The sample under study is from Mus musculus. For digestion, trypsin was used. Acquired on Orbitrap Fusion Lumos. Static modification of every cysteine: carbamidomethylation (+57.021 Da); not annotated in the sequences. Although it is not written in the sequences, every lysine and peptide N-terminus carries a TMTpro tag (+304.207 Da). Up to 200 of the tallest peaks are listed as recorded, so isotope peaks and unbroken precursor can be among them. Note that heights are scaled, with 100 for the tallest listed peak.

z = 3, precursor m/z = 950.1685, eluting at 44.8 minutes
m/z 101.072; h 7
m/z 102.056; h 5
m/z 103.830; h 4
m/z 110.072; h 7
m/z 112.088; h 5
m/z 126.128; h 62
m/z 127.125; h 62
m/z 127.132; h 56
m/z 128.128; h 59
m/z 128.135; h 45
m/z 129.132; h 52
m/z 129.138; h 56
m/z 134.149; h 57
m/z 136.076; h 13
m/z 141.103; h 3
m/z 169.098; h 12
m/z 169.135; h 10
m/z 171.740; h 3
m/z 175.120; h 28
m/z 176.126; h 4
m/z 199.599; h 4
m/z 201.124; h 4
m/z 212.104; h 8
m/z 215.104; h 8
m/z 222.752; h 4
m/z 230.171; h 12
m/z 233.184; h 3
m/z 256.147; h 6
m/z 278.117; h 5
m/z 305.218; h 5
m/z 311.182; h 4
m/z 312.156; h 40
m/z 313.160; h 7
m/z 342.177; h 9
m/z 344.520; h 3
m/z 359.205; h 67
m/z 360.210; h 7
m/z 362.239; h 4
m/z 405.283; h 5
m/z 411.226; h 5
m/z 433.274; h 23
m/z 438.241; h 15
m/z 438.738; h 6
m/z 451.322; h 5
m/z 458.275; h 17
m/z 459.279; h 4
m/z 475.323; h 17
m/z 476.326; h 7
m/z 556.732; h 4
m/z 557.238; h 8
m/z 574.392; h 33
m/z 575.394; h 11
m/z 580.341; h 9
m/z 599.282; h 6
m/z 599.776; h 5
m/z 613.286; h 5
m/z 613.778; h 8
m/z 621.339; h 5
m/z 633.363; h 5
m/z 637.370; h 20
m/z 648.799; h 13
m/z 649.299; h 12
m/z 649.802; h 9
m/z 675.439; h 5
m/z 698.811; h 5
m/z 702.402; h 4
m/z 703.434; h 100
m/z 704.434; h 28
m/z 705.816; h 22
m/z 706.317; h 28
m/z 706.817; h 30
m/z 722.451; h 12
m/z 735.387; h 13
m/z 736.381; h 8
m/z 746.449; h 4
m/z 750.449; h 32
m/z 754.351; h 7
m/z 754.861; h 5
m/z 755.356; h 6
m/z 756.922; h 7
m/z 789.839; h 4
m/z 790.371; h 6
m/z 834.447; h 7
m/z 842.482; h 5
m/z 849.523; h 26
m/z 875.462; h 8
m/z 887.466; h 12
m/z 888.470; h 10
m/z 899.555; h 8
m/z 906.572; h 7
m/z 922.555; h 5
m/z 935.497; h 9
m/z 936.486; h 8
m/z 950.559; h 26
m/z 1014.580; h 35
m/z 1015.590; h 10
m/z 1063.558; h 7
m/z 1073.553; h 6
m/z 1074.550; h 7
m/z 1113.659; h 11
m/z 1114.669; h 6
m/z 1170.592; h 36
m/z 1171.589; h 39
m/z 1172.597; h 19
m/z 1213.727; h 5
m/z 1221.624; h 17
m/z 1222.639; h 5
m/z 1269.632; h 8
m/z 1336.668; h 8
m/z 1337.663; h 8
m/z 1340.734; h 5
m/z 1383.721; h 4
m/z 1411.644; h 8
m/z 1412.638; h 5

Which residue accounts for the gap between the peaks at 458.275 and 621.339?
That is a gap of 163.064, so it matches tyrosine (Y) (residue mass 163.063).

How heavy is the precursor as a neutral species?
2847.484 Da, the result of (m/z minus 1.00728) times 3.

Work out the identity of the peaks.
175.120 -> y1 +R | 359.205 -> y3 +PS | 458.275 -> y4 +V | 621.339 -> y5 +Y | 735.387 -> y6 +N | 834.447 -> y7 +V | 935.497 -> y8 +T | 1063.558 -> y9 +Q | 1221.624 -> y11 +GT | 1336.668 -> y12 +D | 362.239 -> b1 +G | 475.323 -> b2 +L | 574.392 -> b3 +V | 703.434 -> b4 +E | 899.555 -> b6 +PV | 1014.580 -> b7 +D | 1113.659 -> b8 +V | 342.177 -> y3-NH3 | 675.439 -> a4 | 312.156 -> PVD internal | 411.226 -> PVDV internal | 101.072 -> Q immonium | 102.056 -> E immonium | 112.088 -> R-NH3 immonium | 136.076 -> Y immonium | 305.218 -> whole tag | 126.128 -> tag reporter | 127.125 -> tag reporter | 127.132 -> tag reporter | 128.128 -> tag reporter | 128.135 -> tag reporter | 129.132 -> tag reporter | 129.138 -> tag reporter | 134.149 -> tag reporter | 313.160 -> PVD internal isotope | 360.210 -> y3 isotope | 459.279 -> y4 isotope | 476.326 -> b2 isotope | 575.394 -> b3 isotope | 704.434 -> b4 isotope | 1015.590 -> b7 isotope | 1114.669 -> b8 isotope | 1337.663 -> y12 isotope

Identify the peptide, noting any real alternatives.
GLVEPVDVVDNADGTQTVNYVPSR, confident, 99%

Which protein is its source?
Filamin-A (Flna, Q8BTM8), residues 1492 to 1515.

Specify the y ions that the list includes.
y1, y3, y4, y5, y6, y7, y8, y9, y11 and y12.

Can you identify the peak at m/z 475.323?
You are looking at b2 at m/z 475.323, which corresponds to the first 2 residues (GL), charge 1+.

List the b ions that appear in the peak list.
b1, b2, b3, b4, b6, b7 and b8.